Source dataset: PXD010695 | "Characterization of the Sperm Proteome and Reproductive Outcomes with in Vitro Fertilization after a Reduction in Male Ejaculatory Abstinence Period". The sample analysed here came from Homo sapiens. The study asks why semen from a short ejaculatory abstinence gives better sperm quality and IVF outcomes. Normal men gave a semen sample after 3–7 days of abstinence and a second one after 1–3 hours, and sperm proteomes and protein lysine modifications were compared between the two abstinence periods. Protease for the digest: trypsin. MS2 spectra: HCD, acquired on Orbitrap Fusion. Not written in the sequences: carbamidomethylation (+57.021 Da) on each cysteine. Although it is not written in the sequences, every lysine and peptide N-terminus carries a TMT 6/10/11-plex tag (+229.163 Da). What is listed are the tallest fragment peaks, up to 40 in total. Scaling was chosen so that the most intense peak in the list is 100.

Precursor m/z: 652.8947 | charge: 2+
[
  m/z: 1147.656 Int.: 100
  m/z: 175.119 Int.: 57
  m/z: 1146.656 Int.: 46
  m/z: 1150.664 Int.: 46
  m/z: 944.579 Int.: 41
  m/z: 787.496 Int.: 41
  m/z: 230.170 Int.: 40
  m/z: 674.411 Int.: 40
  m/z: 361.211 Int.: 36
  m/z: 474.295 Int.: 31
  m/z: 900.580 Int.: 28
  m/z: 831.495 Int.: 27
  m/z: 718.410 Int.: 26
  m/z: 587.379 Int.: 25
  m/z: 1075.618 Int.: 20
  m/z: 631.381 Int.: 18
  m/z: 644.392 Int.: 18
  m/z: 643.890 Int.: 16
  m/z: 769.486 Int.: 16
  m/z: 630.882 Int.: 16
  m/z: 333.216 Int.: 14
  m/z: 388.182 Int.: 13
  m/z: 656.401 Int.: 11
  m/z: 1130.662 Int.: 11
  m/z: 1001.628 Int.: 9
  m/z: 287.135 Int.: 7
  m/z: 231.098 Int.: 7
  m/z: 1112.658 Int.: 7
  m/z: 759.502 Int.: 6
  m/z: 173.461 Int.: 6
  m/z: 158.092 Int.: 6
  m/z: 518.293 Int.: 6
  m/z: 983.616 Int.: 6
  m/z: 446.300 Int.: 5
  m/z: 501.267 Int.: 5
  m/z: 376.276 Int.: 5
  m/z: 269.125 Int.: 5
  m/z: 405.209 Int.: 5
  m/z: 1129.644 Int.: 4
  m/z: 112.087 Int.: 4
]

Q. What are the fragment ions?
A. 175.119: y1 | 405.209: y3 | 518.293: y4 | 631.381: y5 | 718.410: y6 | 831.495: y7 | 944.579: y8 | 361.211: b1 | 474.295: b2 | 587.379: b3 | 674.411: b4 | 787.496: b5 | 900.580: b6 | 1001.628: b7 | 1130.662: b8 | 158.092: y1-NH3 | 287.135: y2-NH3 | 388.182: y3-NH3 | 501.267: y4-NH3 | 656.401: b4-H2O | 769.486: b5-H2O | 983.616: b7-H2O | 1112.658: b8-H2O | 333.216: a1 | 446.300: a2 | 759.502: a5 | 643.890: prec-H2O^2 | 231.098: int TE | 112.087: imm R-NH3 | 230.170: whole tag | 644.392: prec-H2O^2+i

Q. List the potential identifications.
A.
1) MLISILTER	confident, 99%

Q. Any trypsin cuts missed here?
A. It has none.

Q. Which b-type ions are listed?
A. b1, b2, b3, b4, b5, b6, b7 and b8.